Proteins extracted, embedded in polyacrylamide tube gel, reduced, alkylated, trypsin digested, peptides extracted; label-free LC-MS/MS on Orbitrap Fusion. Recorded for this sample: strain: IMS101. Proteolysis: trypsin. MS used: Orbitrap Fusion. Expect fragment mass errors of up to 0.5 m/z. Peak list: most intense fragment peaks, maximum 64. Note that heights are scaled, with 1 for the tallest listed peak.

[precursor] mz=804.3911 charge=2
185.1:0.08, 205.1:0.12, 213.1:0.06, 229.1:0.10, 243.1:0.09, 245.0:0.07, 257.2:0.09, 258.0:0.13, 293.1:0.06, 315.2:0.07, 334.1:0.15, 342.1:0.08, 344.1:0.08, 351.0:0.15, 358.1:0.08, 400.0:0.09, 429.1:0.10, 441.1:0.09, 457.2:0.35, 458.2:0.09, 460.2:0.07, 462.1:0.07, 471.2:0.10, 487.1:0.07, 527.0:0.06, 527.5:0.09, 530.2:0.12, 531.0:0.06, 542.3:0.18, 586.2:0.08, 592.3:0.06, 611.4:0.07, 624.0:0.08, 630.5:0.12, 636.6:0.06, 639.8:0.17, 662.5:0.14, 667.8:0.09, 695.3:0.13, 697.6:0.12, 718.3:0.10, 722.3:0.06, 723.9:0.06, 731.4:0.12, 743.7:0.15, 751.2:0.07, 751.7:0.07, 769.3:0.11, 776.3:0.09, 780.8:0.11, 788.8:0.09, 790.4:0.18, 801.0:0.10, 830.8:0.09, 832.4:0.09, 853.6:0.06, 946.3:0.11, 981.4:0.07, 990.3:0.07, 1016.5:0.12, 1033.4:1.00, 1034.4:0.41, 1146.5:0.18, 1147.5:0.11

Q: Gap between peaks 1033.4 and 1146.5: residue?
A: Spacing 113.1 -> leucine or isoleucine (L/I), residue mass 113.1.

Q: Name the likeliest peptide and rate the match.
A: FGEQISNNNQTSLR (confidence 99%)

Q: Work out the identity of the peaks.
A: 205.1 [b2], 334.1 [b3], 358.1 [y3-NH3], 462.1 [b4], 586.2 [y5-H2O], 662.5 [b6], 718.3 [y6], 776.3 [b7], 832.4 [y7], 946.3 [y8], 1016.5 [y9-NH3], 1033.4 [y9], 1034.4 [y9 iso1], 1146.5 [y10], 1147.5 [y10 iso1]

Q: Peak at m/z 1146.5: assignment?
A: The ion y10 gives the peak at m/z 1146.5; it corresponds to the last 10 residues (ISNNNQTSLR), charge 1+.

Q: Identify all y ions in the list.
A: y6, y7, y8, y9 and y10.

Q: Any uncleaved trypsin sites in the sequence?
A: It has none.

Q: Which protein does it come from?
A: MotA/TolQ/ExbB proton channel domain-containing protein (Tery_2737, Q111A3), residues 354 to 367.